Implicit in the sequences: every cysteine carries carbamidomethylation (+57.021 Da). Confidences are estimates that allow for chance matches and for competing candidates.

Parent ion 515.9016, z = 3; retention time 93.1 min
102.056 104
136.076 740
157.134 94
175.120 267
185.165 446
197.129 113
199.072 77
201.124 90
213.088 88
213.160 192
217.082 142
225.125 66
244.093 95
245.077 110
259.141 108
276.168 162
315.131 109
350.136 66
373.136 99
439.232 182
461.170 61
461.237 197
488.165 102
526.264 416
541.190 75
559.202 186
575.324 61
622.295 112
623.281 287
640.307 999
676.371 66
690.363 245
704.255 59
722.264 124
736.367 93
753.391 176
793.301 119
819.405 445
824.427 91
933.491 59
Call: N(+0.98)EQDAYAINSYTR, highly likely; NEQ(+0.98)DAYAINSYTR, less likely
Modifications: deamidation on N1; Calculated monoisotopic mass: 1544.6743 Da; Precursor mass error: +5.6 ppm; Intensity explained: 69%; Bonds covered: 11 of 12; Neutral mass: 1544.683 Da; Order not shown by the fragments: N1-E2
Fragment ions (best match): 102.056 [imm. E], 136.076 [imm. Y], 175.120 [y1], 217.082 [a2], 244.093 [QD internal], 245.077 [b2], 259.141 [y2-17], 276.168 [y2], 315.131 [QDA internal], 350.136 [DAY internal], 373.136 [b3], 439.232 [y3], 488.165 [b4], 526.264 [y4], 541.190 [b5-18], 559.202 [b5], 622.295 [y5-18], 623.281 [y5-17], 640.307 [y5], 704.255 [b6-18], 722.264 [b6], 736.367 [y6-17], 753.391 [y6], 793.301 [b7], 824.427 [y7]

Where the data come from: The sample was prepared from Homo sapiens. Recorded for this sample: method: Q Exactive, LC-MS/MS. The protease used was trypsin. Fragmentation: HCD.